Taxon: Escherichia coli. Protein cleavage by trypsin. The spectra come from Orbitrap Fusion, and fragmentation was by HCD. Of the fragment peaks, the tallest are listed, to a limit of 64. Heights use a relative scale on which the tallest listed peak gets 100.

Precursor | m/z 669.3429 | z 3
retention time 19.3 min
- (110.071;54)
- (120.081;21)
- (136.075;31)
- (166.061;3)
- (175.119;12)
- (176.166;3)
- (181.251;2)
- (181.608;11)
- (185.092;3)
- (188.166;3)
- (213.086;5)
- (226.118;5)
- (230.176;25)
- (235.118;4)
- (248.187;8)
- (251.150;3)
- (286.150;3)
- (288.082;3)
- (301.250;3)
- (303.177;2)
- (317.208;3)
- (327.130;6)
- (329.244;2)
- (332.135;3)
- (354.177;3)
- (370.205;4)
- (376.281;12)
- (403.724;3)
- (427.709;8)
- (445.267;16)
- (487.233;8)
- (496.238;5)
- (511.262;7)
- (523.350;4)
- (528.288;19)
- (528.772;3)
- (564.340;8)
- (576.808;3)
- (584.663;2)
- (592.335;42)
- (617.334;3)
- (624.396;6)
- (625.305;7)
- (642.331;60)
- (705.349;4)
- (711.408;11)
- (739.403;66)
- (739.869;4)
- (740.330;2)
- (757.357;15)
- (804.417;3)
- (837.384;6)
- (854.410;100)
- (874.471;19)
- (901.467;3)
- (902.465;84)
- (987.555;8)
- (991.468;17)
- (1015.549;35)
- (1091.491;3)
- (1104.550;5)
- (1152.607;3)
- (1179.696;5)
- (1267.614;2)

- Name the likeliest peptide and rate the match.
  (tmt)-SQFFYIHPDNPQQR [very high, 99%]

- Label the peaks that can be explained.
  {"110.071": "H immonium", "120.081": "F immonium", "136.075": "Y immonium", "175.119": "y1", "185.092": "internal PD-CO", "213.086": "internal PD", "226.118": "internal PQ", "235.118": "internal HP", "251.150": "internal IH", "286.150": "y2-NH3", "303.177": "y2", "327.130": "internal PDN", "354.177": "internal PQQ", "427.709": "y7++", "445.267": "b2", "487.233": "y8-H2O++", "496.238": "y8++", "511.262": "y4-NH3", "528.288": "y4", "564.340": "a3", "576.808": "b7++", "592.335": "b3", "625.305": "y5-NH3", "642.331": "y5", "739.403": "b4", "739.869": "b10++", "740.330": "y6-NH3", "757.357": "y6", "837.384": "y7-NH3", "854.410": "y7", "874.471": "a5", "902.465": "b5", "987.555": "a6", "991.468": "y8", "1015.549": "b6", "1104.550": "y9", "1152.607": "b7", "1267.614": "y10"}

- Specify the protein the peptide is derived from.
  Uncharacterized protein YciO (yciO, P0AFR4), residues 2 to 15.

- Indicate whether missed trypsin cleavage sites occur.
  Missed sites: 0.